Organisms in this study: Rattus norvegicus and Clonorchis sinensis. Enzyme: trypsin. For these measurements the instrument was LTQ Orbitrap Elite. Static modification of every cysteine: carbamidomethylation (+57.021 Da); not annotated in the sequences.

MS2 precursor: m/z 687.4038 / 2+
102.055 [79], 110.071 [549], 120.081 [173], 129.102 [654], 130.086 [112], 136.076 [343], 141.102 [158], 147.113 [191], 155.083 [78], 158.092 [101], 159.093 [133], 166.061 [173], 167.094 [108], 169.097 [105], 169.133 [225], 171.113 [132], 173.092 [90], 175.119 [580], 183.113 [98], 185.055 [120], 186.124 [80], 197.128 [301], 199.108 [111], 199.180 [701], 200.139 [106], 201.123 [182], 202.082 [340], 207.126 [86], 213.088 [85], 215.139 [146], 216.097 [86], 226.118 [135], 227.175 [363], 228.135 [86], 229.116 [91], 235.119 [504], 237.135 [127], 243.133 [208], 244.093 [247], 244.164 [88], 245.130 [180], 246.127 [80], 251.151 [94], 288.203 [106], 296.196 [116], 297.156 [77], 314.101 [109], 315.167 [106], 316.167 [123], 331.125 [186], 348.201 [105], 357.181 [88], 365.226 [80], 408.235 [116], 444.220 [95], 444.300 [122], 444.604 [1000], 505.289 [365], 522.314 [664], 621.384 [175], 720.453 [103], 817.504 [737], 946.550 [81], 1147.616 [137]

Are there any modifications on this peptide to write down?
No, none to report.

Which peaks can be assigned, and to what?
175.12  y1
288.20  y2
522.31  y4
621.38  y5
720.45  y6
817.50  y7
946.55  y8
1147.62  y10
227.18  b2
158.09  y1-NH3
408.24  y3-NH3
505.29  y4-NH3
296.20  b3-H2O
199.18  a2
297.16  int. LSN-H2O
315.17  int. LSN
331.13  int. SNE
348.20  int. PHL
102.06  imm E
110.07  imm H

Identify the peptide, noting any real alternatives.
LLSNEPVVPHLR
Conf.: confident, 99%
Lower-ranked matches: none found

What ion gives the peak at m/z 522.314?
m/z 522.314 corresponds to y4, i.e. the last 4 residues (PHLR), charge 1+.

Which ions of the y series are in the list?
y1, y2, y4, y5, y6, y7, y8 and y10.